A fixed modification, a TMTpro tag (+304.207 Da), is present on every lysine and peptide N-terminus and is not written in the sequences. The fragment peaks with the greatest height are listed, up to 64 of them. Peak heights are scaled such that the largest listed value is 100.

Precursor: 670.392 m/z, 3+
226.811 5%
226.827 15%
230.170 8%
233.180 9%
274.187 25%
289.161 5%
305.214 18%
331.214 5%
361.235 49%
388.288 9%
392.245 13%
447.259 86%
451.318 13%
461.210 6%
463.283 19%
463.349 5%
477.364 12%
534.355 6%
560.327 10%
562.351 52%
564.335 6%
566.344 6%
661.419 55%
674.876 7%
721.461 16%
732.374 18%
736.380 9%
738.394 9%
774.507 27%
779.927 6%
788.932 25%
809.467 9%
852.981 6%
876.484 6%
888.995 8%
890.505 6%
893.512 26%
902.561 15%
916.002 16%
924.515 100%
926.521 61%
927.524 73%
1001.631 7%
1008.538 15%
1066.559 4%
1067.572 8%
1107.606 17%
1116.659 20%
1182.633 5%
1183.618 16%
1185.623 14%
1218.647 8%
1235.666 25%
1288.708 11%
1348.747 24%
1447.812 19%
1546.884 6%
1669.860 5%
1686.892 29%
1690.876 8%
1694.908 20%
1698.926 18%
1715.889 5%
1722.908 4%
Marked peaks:
ion	m/z
cleaved tag	305.21
y3^2+	361.24
b1	392.25
y1	451.32
b2	463.28
a3	534.36
b3	562.35
b4	661.42
y3	721.46
b5	774.51
b6	902.56
b7	1001.63
b8	1116.66
Interpretation: SAVVIQVDGNNRK with an M+1 precursor (confidence 0.85)
Formula: C74[13C]14H152N22[15N]4O26 | Calculated mass: 2007.1722 Da | Cleavages seen: 10 of 12

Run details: Protein digestion was performed with trypsin. MS/MS acquired on Orbitrap Fusion Lumos.